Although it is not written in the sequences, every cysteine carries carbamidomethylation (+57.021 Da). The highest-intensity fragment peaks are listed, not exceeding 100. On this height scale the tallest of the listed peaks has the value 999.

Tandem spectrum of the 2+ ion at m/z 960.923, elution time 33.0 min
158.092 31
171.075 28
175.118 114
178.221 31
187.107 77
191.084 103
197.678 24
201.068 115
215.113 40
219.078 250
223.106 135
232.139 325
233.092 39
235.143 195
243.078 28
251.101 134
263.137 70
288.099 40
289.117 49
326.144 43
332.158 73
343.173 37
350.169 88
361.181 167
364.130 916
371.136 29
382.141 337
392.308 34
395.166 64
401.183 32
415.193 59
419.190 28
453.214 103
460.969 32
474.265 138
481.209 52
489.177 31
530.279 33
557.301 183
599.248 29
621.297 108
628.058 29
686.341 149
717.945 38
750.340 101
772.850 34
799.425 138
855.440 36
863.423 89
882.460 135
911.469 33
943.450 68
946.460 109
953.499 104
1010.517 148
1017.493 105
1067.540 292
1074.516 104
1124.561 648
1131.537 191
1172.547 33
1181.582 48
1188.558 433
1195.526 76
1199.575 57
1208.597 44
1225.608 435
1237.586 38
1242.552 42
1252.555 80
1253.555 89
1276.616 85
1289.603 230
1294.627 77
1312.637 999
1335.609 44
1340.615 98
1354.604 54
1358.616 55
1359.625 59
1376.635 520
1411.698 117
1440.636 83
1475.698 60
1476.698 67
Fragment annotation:
  175.12 y1 +R
  232.14 y2 +G
  361.18 y3 +E
  474.27 y4 +L
  621.30 y5 +M[Oxidation]
  750.34 y6 +E
  863.42 y7 +L
  1195.53 y11
  1252.56 y12 +G
  1440.64 y14 +ST
  219.08 b2 +MS
  382.14 b3 +Y
  481.21 b4 +V
  158.09 y1-NH3
  215.11 y2-NH3
  343.17 y3-H2O
  557.30 y5-CH4SO
  686.34 y6-CH4SO
  799.43 y7-CH4SO
  946.46 y8-CH4SO
  1017.49 y9-CH4SO
  1074.52 y10-CH4SO
  1131.54 y11-CH4SO
  1188.56 y12-CH4SO
  1289.60 y13-CH4SO
  1376.64 y14-CH4SO
  1475.70 y15-CH4SO
  201.07 b2-H2O
  364.13 b3-H2O
  191.08 a2
  453.21 a4
  332.16 internal SYV-H2O
  350.17 internal SYV
  1253.56 y12 13C
  1476.70 y15-CH4SO 13C
Putative peptide: MSYVSTGGGAM[Oxidation]LEM[Oxidation]LEGR (confidence 0.99)
PTMs: oxidation on M11 and oxidation on M14 | Theoretical neutral mass: 1919.8427 Da | Bonds covered: 12 of 17 | From protein: Phosphoglycerate kinase (pgk, A1E5U7) | Protein positions: 368-385 | Observed mass: 1919.831 Da | Order taken from the database: M1-S2, S5-T6, G8-M11

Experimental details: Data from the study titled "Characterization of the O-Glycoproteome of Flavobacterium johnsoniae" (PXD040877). Source organism: Flavobacterium johnsoniae UW101. The sample: strain: UW101; material: soluble fraction; extract: SDS-PAGE gel bands, trypsin digest. Enzymatic digestion was performed using trypsin. The experiment used Orbitrap Fusion Lumos as its mass spectrometer.